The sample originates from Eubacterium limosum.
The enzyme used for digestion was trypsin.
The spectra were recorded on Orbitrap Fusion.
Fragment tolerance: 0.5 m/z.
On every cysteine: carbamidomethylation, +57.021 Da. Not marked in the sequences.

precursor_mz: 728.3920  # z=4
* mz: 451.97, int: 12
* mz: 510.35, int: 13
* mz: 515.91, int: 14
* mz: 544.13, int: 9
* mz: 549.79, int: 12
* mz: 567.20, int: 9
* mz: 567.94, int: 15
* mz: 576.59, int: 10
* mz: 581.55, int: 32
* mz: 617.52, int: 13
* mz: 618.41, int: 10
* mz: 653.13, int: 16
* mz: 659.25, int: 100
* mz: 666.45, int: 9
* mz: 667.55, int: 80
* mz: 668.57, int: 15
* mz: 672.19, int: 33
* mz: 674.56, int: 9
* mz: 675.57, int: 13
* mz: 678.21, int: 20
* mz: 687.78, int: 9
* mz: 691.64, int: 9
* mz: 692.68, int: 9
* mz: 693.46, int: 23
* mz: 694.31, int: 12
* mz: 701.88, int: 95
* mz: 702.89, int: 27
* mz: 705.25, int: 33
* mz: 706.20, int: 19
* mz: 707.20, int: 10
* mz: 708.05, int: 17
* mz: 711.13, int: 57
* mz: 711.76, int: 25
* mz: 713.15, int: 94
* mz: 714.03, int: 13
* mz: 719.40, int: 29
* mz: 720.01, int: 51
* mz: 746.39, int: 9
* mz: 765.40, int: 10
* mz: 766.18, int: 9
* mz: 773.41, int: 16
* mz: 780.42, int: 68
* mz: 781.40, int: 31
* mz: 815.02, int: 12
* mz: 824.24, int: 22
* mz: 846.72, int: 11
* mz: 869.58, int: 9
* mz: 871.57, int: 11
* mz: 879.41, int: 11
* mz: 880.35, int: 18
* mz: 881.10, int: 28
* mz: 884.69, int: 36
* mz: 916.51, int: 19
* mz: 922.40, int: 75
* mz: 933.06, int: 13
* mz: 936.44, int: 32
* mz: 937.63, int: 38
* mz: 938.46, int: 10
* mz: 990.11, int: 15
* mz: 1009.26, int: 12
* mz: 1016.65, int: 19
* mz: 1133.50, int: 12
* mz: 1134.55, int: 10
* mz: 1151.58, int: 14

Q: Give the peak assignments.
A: 617.52 -> y5 | 780.42 -> y6 +Y | 879.41 -> y7 +V | 936.44 -> y8 +G | 1151.58 -> y10 +NT | 451.97 -> b9²⁺ | 667.55 -> b14²⁺ | 773.41 -> b16²⁺ +PD | 824.24 -> b17²⁺ +T | 937.63 -> b19²⁺ +LN | 659.25 -> b20³⁺ +T | 1016.65 -> b21²⁺ +G | 711.13 -> b22³⁺ +V | 884.69 -> b26³⁺ | 781.40 -> y6+i

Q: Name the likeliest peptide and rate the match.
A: AGPHKIQGIGAGFVPDTLNTGVYDEIIK
Estimated confidence: 99%

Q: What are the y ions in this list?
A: y5, y6, y7, y8 and y10.

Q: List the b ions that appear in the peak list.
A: b9, b14, b16, b17, b19, b20, b21, b22 and b26.